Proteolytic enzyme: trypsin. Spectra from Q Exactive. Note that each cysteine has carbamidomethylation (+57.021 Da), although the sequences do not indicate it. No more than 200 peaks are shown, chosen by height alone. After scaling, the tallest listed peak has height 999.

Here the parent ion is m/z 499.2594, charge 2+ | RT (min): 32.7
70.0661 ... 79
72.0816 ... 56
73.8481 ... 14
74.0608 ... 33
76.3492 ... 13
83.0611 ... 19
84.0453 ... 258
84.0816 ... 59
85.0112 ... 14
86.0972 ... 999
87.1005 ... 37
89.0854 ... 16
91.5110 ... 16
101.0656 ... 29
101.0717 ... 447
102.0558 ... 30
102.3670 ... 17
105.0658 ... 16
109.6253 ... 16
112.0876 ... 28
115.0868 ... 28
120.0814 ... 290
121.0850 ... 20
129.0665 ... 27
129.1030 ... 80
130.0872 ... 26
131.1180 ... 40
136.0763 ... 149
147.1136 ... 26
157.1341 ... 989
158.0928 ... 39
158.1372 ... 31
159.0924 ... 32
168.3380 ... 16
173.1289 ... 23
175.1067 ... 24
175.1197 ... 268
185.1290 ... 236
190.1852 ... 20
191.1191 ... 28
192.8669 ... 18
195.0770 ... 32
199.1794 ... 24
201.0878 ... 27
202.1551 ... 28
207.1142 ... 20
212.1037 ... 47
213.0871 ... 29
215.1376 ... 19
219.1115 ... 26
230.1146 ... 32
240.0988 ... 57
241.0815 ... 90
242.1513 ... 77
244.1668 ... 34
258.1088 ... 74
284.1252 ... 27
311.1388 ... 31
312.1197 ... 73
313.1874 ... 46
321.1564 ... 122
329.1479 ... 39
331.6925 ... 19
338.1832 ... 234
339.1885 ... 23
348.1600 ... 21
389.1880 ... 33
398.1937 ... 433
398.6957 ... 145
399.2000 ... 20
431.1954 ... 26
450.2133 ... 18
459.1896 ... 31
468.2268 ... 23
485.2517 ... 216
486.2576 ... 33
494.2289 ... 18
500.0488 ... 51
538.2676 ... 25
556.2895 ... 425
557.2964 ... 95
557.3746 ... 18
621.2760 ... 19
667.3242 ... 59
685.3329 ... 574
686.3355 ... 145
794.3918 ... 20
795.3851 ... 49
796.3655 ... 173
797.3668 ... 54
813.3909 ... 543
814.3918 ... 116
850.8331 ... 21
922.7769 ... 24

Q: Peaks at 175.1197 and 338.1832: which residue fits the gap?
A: Taking the difference yields 163.0635, in agreement with tyrosine (Y), residue mass 163.0633.

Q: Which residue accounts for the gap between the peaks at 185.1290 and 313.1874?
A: Spacing 128.0584 -> glutamine (Q), residue mass 128.0586.

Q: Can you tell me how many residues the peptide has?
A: The peptide has 8 residues.

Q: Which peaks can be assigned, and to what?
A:
- y1, 175.1197
- y2, 338.1832
- y3, 485.2517
- y4, 556.2895
- y5, 685.3329
- y6, 813.3909
- b2, 185.1290
- b3, 313.1874
- y1-NH3, 158.0928
- y2-NH3, 321.1564
- y3-NH3, 468.2268
- y5-H2O, 667.3242
- y6-H2O, 795.3851
- y6-NH3, 796.3655
- y6-H2O 2+, 398.1937
- a2, 157.1341
- int. AF-CO, 191.1191
- int. EA, 201.0878
- int. AF, 219.1115
- int. QE-CO, 230.1146
- int. QE-H2O, 240.0988
- int. LQ, 242.1513
- int. QE, 258.1088
- int. FY, 311.1388
- int. QEA, 329.1479
- Imm-E-H2O, 84.0453
- Imm-L/I, 86.0972
- Imm-Q, 101.0717
- Imm-E, 102.0558
- Imm-R-NH3, 112.0876
- Imm-F, 120.0814
- Imm-Y, 136.0763
- Imm-L/I iso1, 87.1005
- Imm-F iso1, 121.0850
- a2 iso1, 158.1372
- y2 iso1, 339.1885
- y6-H2O 2+ iso1, 398.6957
- y6-H2O 2+ iso2, 399.2000
- y3 iso1, 486.2576
- y4 iso1, 557.2964
- y5 iso1, 686.3355
- y6-NH3 iso1, 797.3668
- y6 iso1, 814.3918

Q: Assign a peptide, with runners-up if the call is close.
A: ALQEAFYR
Certainty: 99%